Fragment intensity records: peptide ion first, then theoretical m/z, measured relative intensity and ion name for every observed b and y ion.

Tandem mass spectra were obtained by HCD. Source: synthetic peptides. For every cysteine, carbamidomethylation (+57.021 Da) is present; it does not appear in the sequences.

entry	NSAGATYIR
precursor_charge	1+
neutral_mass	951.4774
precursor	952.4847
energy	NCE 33
175.119 ... 9999 <y1>
401.178 ... 3100 <b5>
330.141 ... 2199 <b4>
502.226 ... 1700 <b6>
288.203 ... 1100 <y2>
451.266 ... 1100 <y3>
665.289 ... 1100 <b7>

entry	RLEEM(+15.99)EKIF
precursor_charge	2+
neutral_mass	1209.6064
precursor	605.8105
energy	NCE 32
804.356 ... 9999 <b6>
523.271 ... 7997 <b8^2>
932.451 ... 4599 <b7>
675.313 ... 3899 <b5>
528.278 ... 2199 <b4>
279.170 ... 1800 <y2>
399.235 ... 1100 <b3>
466.729 ... 1100 <b7^2>
166.086 ... 600 <y1>
338.160 ... 500 <b5^2>
270.192 ... 400 <b2>
407.265 ... 400 <y3>
402.681 ... 200 <b6^2>
1045.535 ... 200 <b8>

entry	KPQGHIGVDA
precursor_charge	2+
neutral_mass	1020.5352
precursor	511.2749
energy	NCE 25
466.751 ... 9999 <b9^2>
409.238 ... 6601 <b8^2>
359.703 ... 2600 <b7^2>
893.448 ... 2500 <y9>
661.378 ... 2300 <b6>
205.082 ... 2099 <y2>
548.294 ... 1800 <b5>
447.227 ... 1500 <y9^2>
718.399 ... 1300 <b7>
817.468 ... 1200 <b8>
361.172 ... 1000 <y4>
226.155 ... 900 <b2>
474.256 ... 900 <y5>
304.150 ... 600 <y3>
668.336 ... 600 <y7>
331.193 ... 400 <b6^2>
354.214 ... 400 <b3>
796.395 ... 400 <y8>

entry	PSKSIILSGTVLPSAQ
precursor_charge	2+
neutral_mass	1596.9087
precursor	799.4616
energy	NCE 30
402.198 ... 9999 <y4>
1196.725 ... 4199 <b12>
147.076 ... 3798 <y1>
218.114 ... 1700 <y2>
626.387 ... 1600 <b6>
739.471 ... 1600 <b7>
1083.641 ... 1400 <b11>
515.282 ... 1300 <y5>
185.092 ... 800 <b2>
313.187 ... 800 <b3>
513.303 ... 700 <b5>
826.503 ... 700 <b8>
984.572 ... 700 <b10>
305.146 ... 400 <y3>
400.219 ... 300 <b4>
883.525 ... 300 <b9>
1451.847 ... 300 <b15>

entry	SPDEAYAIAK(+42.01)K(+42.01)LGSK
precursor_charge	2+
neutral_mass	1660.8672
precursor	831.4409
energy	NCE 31
815.499 ... 9999 <y7>
999.620 ... 9799 <y9>
1162.683 ... 8598 <y10>
928.583 ... 7201 <y8>
500.199 ... 5497 <b5>
429.162 ... 4499 <b4>
300.119 ... 4199 <b3>
744.461 ... 3999 <y6>
574.356 ... 3899 <y5>
1233.720 ... 3798 <y11>
404.250 ... 3100 <y4>
291.166 ... 2700 <y3>
734.299 ... 2500 <b7>
185.092 ... 1999 <b2>
663.262 ... 1700 <b6>
1477.790 ... 1400 <y13>
1362.763 ... 1200 <y12>
847.383 ... 1100 <b8>
234.145 ... 1000 <y2>
147.113 ... 500 <y1>
787.925 ... 400 <y14^2>
918.420 ... 400 <b9>
1088.526 ... 300 <b10>
1258.631 ... 200 <b11>